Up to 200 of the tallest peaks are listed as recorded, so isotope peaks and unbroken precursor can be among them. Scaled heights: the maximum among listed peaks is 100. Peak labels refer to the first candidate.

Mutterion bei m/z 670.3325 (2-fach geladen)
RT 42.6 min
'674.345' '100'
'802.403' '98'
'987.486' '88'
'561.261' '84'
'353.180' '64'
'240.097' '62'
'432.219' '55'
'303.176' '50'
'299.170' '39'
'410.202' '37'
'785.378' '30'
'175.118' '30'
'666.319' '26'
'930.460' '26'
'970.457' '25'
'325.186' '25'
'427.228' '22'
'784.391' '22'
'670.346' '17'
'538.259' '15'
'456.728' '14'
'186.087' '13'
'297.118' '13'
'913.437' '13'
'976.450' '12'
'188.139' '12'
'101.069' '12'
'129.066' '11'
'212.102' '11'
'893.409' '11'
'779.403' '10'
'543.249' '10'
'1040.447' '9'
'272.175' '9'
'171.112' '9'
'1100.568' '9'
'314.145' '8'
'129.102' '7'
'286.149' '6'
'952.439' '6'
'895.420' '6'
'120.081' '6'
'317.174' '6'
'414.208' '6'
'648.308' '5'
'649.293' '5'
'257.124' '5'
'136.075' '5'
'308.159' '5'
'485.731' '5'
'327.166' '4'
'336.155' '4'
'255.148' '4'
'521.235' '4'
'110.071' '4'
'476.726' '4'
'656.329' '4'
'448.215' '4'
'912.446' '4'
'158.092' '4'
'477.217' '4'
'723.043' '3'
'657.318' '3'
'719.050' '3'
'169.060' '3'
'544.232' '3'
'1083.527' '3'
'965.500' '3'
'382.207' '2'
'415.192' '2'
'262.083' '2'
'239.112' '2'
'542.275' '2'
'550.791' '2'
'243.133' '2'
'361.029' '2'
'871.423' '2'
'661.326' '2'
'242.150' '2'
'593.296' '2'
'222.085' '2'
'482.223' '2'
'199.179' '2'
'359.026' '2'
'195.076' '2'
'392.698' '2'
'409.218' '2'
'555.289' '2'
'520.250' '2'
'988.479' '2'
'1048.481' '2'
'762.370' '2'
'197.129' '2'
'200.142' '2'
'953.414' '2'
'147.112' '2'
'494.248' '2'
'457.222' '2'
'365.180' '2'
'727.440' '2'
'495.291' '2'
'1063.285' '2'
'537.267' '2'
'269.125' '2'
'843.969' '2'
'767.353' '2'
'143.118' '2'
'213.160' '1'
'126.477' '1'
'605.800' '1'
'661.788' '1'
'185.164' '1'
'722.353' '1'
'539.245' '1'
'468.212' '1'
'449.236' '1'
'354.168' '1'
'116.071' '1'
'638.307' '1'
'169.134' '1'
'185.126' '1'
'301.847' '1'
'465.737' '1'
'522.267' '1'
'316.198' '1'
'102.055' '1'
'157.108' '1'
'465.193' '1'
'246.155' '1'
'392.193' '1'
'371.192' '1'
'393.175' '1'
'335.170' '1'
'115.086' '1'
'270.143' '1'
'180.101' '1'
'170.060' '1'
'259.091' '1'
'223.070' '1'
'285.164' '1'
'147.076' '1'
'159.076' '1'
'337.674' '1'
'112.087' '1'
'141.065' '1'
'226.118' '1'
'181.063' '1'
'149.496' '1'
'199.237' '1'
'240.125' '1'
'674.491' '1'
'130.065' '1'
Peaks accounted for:
y5: 674.35
y6: 802.40
y8: 987.49
y4: 561.26
b3: 353.18
b2: 240.10
y3: 432.22
y2: 303.18
internal QLG: 299.17
b4: 410.20
y6-NH3: 785.38
y1: 175.12
b6: 666.32
y7: 930.46
y8-NH3: 970.46
a3: 325.19
internal QLGQ: 427.23
y6-H2O: 784.39
b5: 538.26
y7-H2O^2: 456.73
internal GQ: 186.09
y7-NH3: 913.44
a2: 212.10
b7: 779.40
y4-H2O: 543.25
internal LG: 171.11
y9: 1100.57
internal GQQ: 314.15
y2-NH3: 286.15
y3-H2O: 414.21
b6-H2O: 648.31
b6-NH3: 649.29
internal QQ: 257.12
y8-NH3^2: 485.73
b3-NH3: 336.16
b5-NH3: 521.24
y5-H2O: 656.33
y7-H2O: 912.45
y1-NH3: 158.09
y5-NH3: 657.32
y4-NH3: 544.23
a4: 382.21
y3-NH3: 415.19
y9-NH3^2: 542.28
y9^2: 550.79
internal LE: 243.13
prec-H2O^2: 661.33
internal QL: 242.15
b2-H2O: 222.09
y6-H2O^2: 392.70
b5-H2O: 520.25
b7-NH3: 762.37
y8^2: 494.25
y7-NH3^2: 457.22
internal LG-CO: 143.12
y7^2: 465.74
Imm-E: 102.06
y1-H2O: 157.11
b4-H2O: 392.19
internal QLE: 371.19
b4-NH3: 393.18
b3-H2O: 335.17
internal EE: 259.09
b2-NH3: 223.07
y2-H2O: 285.16
y5^2: 337.67
Imm-R-NH3: 112.09
Candidate peptides: {"[Gln->pyro-Glu]-QQLGQQLEEQR": "confident"}
PTMs: cyclisation to pyroglutamate on the N-terminus
Chemical formula: C55H90N18O21
Monoisotopic mass: 1338.6528 Da
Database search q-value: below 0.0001
Species: Sordaria macrospora
Precursor neutral mass: 1338.650 Da
Order not fixed by the main ion series: Q1-Q2

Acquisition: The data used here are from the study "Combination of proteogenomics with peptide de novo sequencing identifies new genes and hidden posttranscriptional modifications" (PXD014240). Organism: Sordaria macrospora. Proteogenomics study refining the genome annotation of the model fungus Sordaria macrospora by combining database searches, six-frame translation and de novo peptide sequencing. Wild-type mycelium was grown in different media (BMM, CM, SWG) and for different times (2 to 7 days) to cover developmental and physiological states, including detection of A-to-I RNA editing events. Conditions of this sample: strain: R19027 (wild type); genotype: wild type; genome: PRJNA391581; material: mycelium; time: 7 days; medium: BMM liquid medium; method: trypsin digestion, pH 8. Protein digestion was performed with trypsin.